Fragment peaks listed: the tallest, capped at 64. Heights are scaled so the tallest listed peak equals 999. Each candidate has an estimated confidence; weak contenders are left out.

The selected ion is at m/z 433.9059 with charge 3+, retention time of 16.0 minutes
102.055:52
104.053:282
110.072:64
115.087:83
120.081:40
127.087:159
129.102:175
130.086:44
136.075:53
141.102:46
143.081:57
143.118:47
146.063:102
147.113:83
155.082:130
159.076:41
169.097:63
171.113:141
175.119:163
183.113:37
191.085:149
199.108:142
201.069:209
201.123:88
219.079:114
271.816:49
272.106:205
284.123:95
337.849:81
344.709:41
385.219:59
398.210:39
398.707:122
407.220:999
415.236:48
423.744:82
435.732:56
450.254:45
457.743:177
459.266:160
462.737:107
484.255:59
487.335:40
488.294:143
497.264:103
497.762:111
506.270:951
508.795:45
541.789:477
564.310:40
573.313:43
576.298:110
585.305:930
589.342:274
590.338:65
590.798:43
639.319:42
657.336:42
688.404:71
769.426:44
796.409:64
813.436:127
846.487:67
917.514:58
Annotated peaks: y1 +R 175.12, y4 +GQK 488.29, y5 +T 589.34, y6 +V 688.40, y6^2 344.71, y8 +GT 846.49, y8^2 423.74, y9 +A 917.51, y9^2 459.27, y10^2 +V 508.80, y11^2 +E 573.31, b2 +PG 155.08, b3 +E 284.12, y8-NH3^2 415.24, y9-H2O^2 450.25, y11-H2O^2 564.31, a2 127.09, imm E 102.06, y5 13C 590.34
Plausible peptides:
1) PGEVAGTVTGQKR: 0.99
Modified residues: none | Elemental formula: C54H94N18O19 | Calculated mass: 1298.6943 Da | Measured neutral mass: 1298.696 Da

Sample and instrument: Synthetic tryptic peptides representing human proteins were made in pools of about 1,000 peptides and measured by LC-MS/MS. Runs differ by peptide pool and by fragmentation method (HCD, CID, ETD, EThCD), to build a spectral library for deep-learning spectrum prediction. Sample details: run type: standard; material: synthetic tryptic peptide pool. These are HCD spectra acquired on Orbitrap Fusion ETD. Sample: chemically synthesised peptides.